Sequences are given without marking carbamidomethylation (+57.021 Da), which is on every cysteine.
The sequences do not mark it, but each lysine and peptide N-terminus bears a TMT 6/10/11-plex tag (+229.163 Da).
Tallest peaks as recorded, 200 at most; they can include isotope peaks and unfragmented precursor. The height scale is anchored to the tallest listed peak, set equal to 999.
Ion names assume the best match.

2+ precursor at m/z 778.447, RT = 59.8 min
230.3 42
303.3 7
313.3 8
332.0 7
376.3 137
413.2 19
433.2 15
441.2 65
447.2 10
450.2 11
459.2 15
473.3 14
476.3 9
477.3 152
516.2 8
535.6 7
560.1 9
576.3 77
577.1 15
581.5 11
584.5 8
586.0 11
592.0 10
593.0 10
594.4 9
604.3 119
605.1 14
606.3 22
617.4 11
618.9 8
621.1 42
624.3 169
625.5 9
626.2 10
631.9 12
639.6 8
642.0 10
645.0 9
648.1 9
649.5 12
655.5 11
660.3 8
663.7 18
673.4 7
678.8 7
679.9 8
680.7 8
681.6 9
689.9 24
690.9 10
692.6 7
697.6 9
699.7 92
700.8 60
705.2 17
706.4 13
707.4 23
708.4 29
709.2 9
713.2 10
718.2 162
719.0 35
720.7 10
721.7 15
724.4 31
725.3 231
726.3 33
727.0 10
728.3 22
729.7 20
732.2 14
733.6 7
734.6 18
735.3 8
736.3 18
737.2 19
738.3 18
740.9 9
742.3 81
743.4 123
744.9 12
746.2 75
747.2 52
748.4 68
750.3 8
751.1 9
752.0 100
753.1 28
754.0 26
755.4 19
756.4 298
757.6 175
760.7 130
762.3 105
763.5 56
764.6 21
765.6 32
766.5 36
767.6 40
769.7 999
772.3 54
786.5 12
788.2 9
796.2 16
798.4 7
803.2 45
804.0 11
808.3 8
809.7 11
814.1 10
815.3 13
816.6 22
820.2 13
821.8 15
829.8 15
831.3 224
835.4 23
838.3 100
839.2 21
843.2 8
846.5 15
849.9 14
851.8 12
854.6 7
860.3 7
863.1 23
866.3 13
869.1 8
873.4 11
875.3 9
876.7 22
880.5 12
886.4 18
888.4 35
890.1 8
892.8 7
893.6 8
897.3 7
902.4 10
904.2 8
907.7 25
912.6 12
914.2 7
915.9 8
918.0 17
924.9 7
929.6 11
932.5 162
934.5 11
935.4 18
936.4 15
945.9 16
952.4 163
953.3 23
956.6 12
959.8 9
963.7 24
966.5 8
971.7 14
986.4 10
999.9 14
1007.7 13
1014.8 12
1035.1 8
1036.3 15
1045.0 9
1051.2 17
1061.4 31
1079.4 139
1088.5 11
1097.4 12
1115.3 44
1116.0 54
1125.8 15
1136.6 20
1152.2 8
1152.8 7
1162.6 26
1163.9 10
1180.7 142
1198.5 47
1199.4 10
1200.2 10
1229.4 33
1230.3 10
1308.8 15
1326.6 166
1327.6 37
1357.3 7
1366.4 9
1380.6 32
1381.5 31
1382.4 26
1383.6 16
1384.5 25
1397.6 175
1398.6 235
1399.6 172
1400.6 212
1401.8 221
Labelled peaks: 376.3 y1 | 477.3 y2 | 624.3 y3 | 725.3 y4 | 838.3 y5 | 952.4 y6 | 1229.4 y8 | 441.2 b2 | 604.3 b3 | 718.2 b4 | 831.3 b5 | 932.5 b6 | 1079.4 b7 | 1180.7 b8 | 707.4 y4-H2O | 708.4 y4-NH3 | 1061.4 b7-H2O | 1162.6 b8-H2O | 576.3 a3 | 769.7 precursor-H2O^2 | 605.1 b3 isotope | 709.2 y4-NH3 isotope | 719.0 b4 isotope | 726.3 y4 isotope | 839.2 y5 isotope | 953.3 y6 isotope | 1230.3 y8 isotope
Match: PNYNLTFTK, 99%
PTMs: only the fixed ones | Calculated mass: 1554.8812 Da | Explained intensity: 40% | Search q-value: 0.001 | Source protein: Mitochondrial 10-formyltetrahydrofolate dehydrogenase (Aldh1l2, Q8K009) | Location: 573-581 | Organism: Mus musculus | Precursor neutral mass: 1554.879 Da

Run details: Taxon: Mus musculus. Digest: trypsin. Fragmentation was carried out by CID. The fragment scans are low resolution (about ±0.5 m/z).